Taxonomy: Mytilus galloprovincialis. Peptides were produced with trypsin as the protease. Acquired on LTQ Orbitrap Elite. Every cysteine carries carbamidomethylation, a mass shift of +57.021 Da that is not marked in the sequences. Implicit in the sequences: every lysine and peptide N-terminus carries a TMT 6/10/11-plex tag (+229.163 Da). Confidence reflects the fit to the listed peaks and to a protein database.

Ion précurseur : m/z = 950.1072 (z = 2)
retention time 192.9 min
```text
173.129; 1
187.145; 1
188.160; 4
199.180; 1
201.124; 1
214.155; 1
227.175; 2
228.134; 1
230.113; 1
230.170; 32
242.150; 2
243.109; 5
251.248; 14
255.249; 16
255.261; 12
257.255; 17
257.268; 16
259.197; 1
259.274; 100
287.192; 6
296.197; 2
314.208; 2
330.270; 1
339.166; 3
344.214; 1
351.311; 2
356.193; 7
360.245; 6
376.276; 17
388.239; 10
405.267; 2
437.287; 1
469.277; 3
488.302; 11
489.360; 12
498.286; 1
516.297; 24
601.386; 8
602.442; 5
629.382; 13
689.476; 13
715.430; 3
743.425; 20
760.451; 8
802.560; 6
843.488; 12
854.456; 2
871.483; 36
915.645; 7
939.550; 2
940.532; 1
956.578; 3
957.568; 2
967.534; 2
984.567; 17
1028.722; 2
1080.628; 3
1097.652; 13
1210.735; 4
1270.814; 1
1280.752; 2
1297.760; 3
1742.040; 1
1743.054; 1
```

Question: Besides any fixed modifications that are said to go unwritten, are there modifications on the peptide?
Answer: None to report.

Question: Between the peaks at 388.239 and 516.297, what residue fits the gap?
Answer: Gap of 128.058 observed, consistent with residue mass 128.059 for glutamine (Q).

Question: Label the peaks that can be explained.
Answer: y1 = 376.276, y2 = 489.360, y3 = 602.442, y4 = 689.476, y5 = 802.560, y6 = 915.645, y7 = 1028.722, b1 = 287.192, b2 = 388.239, b3 = 516.297, b4 = 629.382, b5 = 743.425, b6 = 871.483, b7 = 984.567, b8 = 1097.652, b9 = 1210.735, b10 = 1297.760, b3-H2O = 498.286, b6-NH3 = 854.456, b7-NH3 = 967.534, b8-NH3 = 1080.628, b10-NH3 = 1280.752, a1 = 259.197, a2 = 360.245, a3 = 488.302, a4 = 601.386, a5 = 715.430, a6 = 843.488, a7 = 956.578, int IS-CO = 173.129, int IL-CO = 199.180, int IS = 201.124, int QL-CO = 214.155, int IL = 227.175, int LN = 228.134, int TQ = 230.113, int QL = 242.150, int NQ = 243.109, int LIS-H2O = 296.197, int LIS = 314.208, int QLN = 356.193, int LNQI = 469.277, whole tag = 230.170

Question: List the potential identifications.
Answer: GTQLNQILISILK
ID confidence: 0.99

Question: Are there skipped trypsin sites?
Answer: Zero missed sites.

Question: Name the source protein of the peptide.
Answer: Uncharacterized protein (MGAL_10B083541, A0A8B6H0J3), residues 501 to 513.